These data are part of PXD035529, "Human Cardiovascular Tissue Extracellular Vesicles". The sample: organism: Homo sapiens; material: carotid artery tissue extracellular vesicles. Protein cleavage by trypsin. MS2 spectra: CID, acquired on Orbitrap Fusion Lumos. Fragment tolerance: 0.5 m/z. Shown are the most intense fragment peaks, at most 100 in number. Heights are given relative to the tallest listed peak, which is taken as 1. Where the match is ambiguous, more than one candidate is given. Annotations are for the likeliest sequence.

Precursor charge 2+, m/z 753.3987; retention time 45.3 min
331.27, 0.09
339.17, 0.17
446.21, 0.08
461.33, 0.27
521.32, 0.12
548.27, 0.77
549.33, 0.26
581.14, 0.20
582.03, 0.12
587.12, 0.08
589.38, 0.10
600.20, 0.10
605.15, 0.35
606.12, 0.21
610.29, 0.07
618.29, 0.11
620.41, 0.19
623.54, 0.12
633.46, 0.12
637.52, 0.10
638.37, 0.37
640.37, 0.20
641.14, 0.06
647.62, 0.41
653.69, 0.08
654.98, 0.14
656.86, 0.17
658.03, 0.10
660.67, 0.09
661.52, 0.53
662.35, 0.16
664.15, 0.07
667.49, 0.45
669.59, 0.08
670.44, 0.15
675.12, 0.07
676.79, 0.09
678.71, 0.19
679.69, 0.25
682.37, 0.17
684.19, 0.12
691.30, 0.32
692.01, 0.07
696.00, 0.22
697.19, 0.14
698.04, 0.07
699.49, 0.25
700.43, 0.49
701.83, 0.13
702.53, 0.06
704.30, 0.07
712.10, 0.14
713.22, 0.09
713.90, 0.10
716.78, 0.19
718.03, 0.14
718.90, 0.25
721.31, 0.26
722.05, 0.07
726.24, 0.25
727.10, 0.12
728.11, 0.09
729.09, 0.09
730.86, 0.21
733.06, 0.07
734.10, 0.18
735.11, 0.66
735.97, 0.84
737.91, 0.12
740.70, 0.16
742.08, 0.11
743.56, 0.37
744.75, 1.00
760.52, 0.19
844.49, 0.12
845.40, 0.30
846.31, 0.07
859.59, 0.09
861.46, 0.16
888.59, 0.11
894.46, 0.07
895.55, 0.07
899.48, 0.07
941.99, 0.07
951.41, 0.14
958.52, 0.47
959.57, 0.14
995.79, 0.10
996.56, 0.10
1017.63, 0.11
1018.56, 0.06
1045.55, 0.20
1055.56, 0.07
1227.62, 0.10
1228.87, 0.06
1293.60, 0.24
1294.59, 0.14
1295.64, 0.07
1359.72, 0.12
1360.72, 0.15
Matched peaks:
461.33	y4
548.27	y5 +S
661.52	y6 +L
331.27	y6(2+)
760.52	y7 +V
888.59	y8 +Q
1017.63	y9 +E
1293.60	y11 +EM(+15.99)
647.62	y11(2+)
618.29	b5
845.40	b7 +QV
958.52	b8 +L
1045.55	b9 +S
1359.72	b12 +SLN
600.20	b5-H2O
1227.62	b11-H2O
744.75	p-H2O(2+)
549.33	y5 iso1
662.35	y6 iso1
846.31	b7 iso1
959.57	b8 iso1
1018.56	y9 iso1
1294.59	y11 iso1
Best candidate: LVEM(+15.99)EQVLSSLNK
Confidence: firm
PTMs: oxidation on M4; Formula: C64H112N16O23S; Error: +1.4 ppm; Share of listed intensity explained: 32%; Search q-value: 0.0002; Protein match: ABC-type organic anion transporter ABCA8 (ABCA8, O94911); Position in protein: 818-830; Measured neutral mass: 1504.783 Da